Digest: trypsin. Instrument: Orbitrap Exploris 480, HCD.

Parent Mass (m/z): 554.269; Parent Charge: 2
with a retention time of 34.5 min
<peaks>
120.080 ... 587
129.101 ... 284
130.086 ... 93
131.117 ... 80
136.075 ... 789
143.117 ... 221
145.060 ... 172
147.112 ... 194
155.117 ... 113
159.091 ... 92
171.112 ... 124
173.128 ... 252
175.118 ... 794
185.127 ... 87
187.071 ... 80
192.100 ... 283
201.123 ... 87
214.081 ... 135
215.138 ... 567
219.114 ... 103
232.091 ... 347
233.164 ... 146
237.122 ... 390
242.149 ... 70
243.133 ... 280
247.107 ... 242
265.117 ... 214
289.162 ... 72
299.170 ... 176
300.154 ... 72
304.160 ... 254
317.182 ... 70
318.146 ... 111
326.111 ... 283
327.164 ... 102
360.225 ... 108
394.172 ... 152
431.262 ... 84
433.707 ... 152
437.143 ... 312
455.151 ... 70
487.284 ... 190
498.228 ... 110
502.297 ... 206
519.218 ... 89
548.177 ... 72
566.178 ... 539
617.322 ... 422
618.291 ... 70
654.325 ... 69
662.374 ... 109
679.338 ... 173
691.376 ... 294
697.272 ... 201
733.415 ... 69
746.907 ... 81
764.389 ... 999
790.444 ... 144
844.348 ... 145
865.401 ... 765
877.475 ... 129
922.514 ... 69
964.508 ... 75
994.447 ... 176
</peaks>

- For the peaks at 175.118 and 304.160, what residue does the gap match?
  A residue mass of 129.043, that of glutamate (E), matches the observed gap of 129.042.

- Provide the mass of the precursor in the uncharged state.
  1106.523 Da, calculated as (m/z − 1.00728) × 2.

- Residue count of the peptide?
  9 amino acid residues.

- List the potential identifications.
    LEGELFDER, probability 0.99

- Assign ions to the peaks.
  120.080 [imm F], 175.118 [y1], 215.138 [a2], 243.133 [b2], 300.154 [b3], 304.160 [y2], 679.338 [y5], 865.401 [y7], 994.447 [y8]